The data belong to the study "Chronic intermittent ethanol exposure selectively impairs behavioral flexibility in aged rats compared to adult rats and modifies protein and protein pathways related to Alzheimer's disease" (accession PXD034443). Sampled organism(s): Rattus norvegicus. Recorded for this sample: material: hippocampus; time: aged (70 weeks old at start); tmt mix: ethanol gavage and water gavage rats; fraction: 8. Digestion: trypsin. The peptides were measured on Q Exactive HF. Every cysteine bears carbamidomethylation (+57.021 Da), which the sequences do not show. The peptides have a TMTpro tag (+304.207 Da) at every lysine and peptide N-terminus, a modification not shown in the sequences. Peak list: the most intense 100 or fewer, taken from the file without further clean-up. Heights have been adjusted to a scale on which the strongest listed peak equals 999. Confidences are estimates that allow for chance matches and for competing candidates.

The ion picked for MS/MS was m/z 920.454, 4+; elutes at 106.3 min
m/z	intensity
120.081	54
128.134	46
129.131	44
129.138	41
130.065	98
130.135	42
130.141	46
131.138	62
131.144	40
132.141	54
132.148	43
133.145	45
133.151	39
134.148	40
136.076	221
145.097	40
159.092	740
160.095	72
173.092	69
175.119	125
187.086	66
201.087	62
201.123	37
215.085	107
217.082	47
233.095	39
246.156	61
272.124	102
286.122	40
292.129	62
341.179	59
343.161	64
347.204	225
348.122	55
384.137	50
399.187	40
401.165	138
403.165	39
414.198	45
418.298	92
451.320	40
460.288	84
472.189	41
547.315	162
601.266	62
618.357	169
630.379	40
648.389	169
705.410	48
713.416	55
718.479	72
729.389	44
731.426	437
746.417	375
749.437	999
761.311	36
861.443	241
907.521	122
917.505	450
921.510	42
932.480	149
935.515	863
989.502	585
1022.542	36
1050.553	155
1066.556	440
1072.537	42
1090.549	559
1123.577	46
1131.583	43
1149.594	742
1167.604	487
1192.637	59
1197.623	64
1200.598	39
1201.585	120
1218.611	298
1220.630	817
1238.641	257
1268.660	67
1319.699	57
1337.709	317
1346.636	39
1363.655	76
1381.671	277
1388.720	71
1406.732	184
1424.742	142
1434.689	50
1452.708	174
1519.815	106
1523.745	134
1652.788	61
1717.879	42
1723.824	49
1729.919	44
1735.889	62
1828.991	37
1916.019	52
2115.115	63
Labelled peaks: y1+ 175.119, y2+ 246.156, y3+ 347.204, y4+ 460.288, y5+ 547.315, y6+ 618.357, y7+ 746.417, y8+ 861.443, y9+ 932.480, y10+ 989.502, y11+ 1090.549, y12+ 1218.611, y13+ 1381.671, y14+ 1452.708, y15+ 1523.745, y16+ 1652.788, y17+ 1723.824, b1+ 418.298, b3+ 648.389, b4+ 749.437, b5+ 935.515, b6+ 1066.556, b7+ 1167.604, b8+ 1238.641, b9+ 1337.709, b10+ 1424.742, y7-NH3+ 729.389, y11-H2O+ 1072.537, y12-H2O+ 1200.598, y12-NH3+ 1201.585, y13-H2O+ 1363.655, y14-H2O+ 1434.689, b3-H2O+ 630.379, b4-H2O+ 731.426, b5-H2O+ 917.505, b7-H2O+ 1149.594, b8-H2O+ 1220.630, b9-H2O+ 1319.699, b10-H2O+ 1406.732, b11-H2O+ 1519.815, b13-H2O+ 1735.889, a5+ 907.521, int(TA-CO) 145.097, int(TA) 173.092, int(AE) 201.087, int(SL) 201.123, int(MT-H2O) 215.085, int(SE) 217.082, int(MT) 233.095, int(AAE) 272.124, int(YQ) 292.129, int(AAEA) 343.161, int(SEM) 348.122, int(EMAA) 403.165, immonium Y 136.076, immonium W 159.092, reporter 128.134, reporter 129.131, reporter 129.138, reporter 130.135, reporter 130.141, reporter 131.138, reporter 131.144, reporter 132.141, reporter 132.148, reporter 133.145, reporter 133.151, reporter 134.148, immonium W isotope 160.095
First choice: LETTWMTAVSLSEMAAEAAYQTGADQASITAR (near certain)
PTMs: only the fixed ones
Chemical formula: C151[13C]7H253N39[15N]2O55S2
Matched intensity: 88%
Bonds covered: 26 of 31
Measured neutral mass: 3677.787 Da
Order not fixed by the main ion series: E2-T3, L11-A15